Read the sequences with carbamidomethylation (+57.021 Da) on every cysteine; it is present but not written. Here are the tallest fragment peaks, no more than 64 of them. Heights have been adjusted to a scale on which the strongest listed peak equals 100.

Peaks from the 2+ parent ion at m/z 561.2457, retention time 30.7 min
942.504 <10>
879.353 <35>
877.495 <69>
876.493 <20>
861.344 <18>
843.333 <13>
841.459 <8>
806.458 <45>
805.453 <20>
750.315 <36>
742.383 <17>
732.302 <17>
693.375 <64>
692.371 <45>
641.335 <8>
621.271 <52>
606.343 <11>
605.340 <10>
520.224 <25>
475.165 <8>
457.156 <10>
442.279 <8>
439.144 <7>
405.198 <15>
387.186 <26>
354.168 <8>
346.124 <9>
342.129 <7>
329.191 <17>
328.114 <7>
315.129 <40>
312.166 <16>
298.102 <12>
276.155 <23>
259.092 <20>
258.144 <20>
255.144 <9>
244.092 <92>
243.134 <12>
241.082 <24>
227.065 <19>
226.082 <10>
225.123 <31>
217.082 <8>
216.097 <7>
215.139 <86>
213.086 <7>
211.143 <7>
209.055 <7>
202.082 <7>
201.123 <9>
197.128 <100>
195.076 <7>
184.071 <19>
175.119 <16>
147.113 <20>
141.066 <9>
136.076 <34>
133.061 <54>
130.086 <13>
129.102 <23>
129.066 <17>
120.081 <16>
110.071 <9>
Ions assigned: y1 +K (147.113), y2 +E (276.155), y3 +E (405.198), y4 +D (520.224), y5 +T (621.271), y6 +E (750.315), y7 +E (879.353), b2 +EL (243.134), y1-H2O (129.102), y1-NH3 (130.086), y2-H2O (258.144), y3-H2O (387.186), y6-H2O (732.302), y7-H2O (861.344), b2-H2O (225.123), b3-H2O (354.168), a2 (215.139), ETD-H2O internal (328.114), ETD internal (346.124), EETD internal (475.165)
ID: ELEETDEEK - 99%
Modified residues: none | Molecular formula: C45H72N10O23 | Calculated monoisotopic mass: 1120.4772 Da | Mass error: -0.3 ppm | Explained intensity: 33% | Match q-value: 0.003 | Measured neutral mass: 1120.477 Da | Specificity: one end was not made by the enzyme | Residues whose order the peaks leave open: E1-L2

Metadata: Digestion protease: trypsin. Spectra were acquired by HCD fragmentation; the instrument was Q Exactive.